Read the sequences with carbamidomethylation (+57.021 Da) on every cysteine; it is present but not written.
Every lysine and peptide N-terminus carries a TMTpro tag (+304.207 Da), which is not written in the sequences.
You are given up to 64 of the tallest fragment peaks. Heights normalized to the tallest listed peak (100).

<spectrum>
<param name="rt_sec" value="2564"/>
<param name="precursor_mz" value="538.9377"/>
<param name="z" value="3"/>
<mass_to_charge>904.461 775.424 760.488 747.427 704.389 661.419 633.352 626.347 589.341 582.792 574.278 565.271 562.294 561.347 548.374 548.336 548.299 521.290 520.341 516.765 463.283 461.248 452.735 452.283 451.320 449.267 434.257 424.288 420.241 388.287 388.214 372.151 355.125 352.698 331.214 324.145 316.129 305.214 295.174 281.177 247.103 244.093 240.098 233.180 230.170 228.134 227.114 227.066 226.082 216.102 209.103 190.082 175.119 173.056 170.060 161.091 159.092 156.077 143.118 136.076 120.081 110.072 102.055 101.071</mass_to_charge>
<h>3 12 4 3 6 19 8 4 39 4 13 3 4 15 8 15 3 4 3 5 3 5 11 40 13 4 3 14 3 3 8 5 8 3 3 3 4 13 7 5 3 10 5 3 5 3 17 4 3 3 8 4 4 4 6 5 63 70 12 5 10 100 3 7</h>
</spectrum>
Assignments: y1 = 156.077, y2 = 227.114, b1 = 452.283, b2 = 589.341, b2++ = 295.174, b3 = 775.424, b3++ = 388.214, b4 = 904.461, b4++ = 452.735, b5++ = 516.765, b6++ = 574.278, y2-H2O = 209.103, y5-H2O = 565.271, a1 = 424.288, a2 = 561.347, a3 = 747.427, int(QD) = 244.093, int(WE) = 316.129, int(HW) = 324.145, int(QDQ) = 372.151, imm. Q = 101.071, imm. E = 102.055, imm. H = 110.072, imm. F = 120.081, imm. W = 159.092, intact tag = 305.214
Call: FHWEQDQIAH
Conf.: firm
Not ruled out: -
Chemical formula: C68[13C]7H104N18[15N]2O20
Calculated monoisotopic mass: 1613.7911 Da
Matched intensity: 71%
Bonds covered: 8 of 9
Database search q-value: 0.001
From protein: ATP-binding cassette sub-family F member 2 (ABCF2, Q9UG63)
Residues: 328-337
Observed mass: 1613.791 Da
Peptide ends: one end was not made by the enzyme

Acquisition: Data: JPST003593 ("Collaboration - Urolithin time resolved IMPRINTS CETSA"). The sample originates from Homo sapiens. The sample: strain: HEK293; material: cells; fraction: 8. Proteins were cut into peptides with trypsin. Acquisition details: instrument Q Exactive, fragmentation HCD.